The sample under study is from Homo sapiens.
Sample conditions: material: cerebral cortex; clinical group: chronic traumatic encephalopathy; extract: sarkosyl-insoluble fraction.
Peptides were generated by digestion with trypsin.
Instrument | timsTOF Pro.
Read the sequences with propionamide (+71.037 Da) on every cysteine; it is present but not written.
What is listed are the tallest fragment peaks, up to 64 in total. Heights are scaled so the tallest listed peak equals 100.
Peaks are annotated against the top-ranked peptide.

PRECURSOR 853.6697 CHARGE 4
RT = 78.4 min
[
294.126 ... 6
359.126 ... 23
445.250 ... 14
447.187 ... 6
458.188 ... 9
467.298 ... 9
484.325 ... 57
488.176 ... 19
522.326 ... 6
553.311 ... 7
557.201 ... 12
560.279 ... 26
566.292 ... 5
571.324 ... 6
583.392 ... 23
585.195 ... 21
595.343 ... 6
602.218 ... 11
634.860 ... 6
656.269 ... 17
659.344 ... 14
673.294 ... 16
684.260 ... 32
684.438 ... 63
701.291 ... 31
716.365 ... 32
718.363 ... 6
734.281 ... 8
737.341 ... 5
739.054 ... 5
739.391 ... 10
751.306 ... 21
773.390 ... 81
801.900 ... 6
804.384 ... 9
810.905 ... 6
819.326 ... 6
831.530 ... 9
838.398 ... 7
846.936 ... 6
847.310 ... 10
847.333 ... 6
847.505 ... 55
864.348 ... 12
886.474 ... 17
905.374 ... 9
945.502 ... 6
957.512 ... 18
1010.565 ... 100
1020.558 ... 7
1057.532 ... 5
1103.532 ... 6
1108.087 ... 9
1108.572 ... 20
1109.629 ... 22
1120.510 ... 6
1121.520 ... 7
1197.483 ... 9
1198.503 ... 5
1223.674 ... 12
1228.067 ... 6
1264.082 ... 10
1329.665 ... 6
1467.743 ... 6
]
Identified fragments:
445.250: y4
560.279: y5
659.344: y6
716.365: y7
773.390: y8
886.474: y9
957.512: y10
1329.665: y14
810.905: y17^2
945.502: y20^2
1108.087: y23^2
739.054: y23^3
751.306: b6
905.374: b8
1197.483: b10
1228.067: b23^2
801.900: y17-H2O^2
734.281: b6-NH3
294.126: a2
447.187: internal-PGYE
595.343: internal-PEVVAV
739.391: y23^3 isotope
Candidate: CFSIDNPGYEPEVVAVHPGGDTVAIGGVDGNVR
Match confidence: 0.90
Alternatives: none
Modified residues: only the fixed ones | Monoisotopic mass: 3410.6201 Da | Share of listed intensity explained: 31% | Backbone bonds with an ion: 13 of 32 | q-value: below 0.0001